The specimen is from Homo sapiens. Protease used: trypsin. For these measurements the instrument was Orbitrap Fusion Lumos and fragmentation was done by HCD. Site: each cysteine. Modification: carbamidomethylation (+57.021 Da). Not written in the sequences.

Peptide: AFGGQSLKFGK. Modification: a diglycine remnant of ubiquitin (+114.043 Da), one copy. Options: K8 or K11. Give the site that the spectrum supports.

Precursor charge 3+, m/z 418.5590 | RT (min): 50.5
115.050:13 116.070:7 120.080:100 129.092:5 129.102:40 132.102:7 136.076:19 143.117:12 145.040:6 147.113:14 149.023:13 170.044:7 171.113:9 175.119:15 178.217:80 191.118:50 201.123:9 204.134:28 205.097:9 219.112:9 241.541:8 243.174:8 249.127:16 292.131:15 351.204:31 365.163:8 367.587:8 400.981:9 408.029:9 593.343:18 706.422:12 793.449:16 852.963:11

The site of modification is K8; the peptide is AFGGQSLK(+114.04)FGK. K8 accounts for y1 at 147.113, y2 at 204.134 and y3 at 351.204, which K11 cannot do.

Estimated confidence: 99%
Annotated peaks: y1 147.113; y2 204.134; y3 351.204; y4 593.343; y5 706.422; y6 793.449; b2 219.112; y1-H2O 129.102; a2 191.118; internal GG 115.050; internal SL 201.123; internal FG 205.097; immonium F 120.080